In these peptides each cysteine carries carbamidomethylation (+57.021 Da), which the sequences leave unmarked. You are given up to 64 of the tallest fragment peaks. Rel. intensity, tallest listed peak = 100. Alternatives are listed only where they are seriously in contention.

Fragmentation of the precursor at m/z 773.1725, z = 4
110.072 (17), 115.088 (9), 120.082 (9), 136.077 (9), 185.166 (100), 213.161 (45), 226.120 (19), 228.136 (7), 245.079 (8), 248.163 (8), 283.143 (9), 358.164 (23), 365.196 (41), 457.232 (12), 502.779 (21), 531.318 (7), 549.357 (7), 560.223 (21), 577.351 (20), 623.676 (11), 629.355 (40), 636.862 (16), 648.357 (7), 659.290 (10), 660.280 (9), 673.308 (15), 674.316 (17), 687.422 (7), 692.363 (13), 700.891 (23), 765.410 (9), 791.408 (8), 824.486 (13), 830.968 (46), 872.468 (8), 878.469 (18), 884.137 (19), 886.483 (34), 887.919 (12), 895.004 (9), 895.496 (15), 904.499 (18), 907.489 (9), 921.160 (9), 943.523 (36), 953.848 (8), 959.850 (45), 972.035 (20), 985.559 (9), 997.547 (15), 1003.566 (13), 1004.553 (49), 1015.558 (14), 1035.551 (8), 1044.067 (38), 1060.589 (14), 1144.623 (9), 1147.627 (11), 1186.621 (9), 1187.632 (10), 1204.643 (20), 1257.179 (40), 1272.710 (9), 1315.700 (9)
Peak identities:
y2	248.163
y5	531.318
y6	687.422
y7	824.486
y11	1272.710
y11²⁺	636.862
y12²⁺	700.891
y14²⁺	830.968
y15²⁺	895.004
y16²⁺	943.523
y16³⁺	629.355
y17²⁺	972.035
y17³⁺	648.357
y18²⁺	1015.558
y19²⁺	1044.067
y23²⁺	1257.179
y24³⁺	884.137
y26³⁺	959.850
y27³⁺	997.547
b2	213.161
b5	577.351
b8	904.499
b9	1003.566
b10	1060.589
b11	1147.627
b12	1204.643
y19-NH3²⁺	1035.551
b8-H2O	886.483
b9-H2O	985.559
b12-H2O	1186.621
b12-NH3	1187.632
a2	185.166
a5	549.357
int PQ	226.120
int VQ	228.136
int GPQ	283.143
int VQH	365.196
immonium H	110.072
immonium F	120.082
Putative peptide: VIVQHPETVGSGPQLFQTFTVHRSPVTK
ID confidence: 99%
Other possibilities: none in contention
Modified residues: none | Chemical formula: C140H221N39O40 | Calculated mass: 3088.6458 Da | Explained intensity: 71%

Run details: Sample: Homo sapiens. The digesting enzyme was trypsin. Ions fragmented via HCD.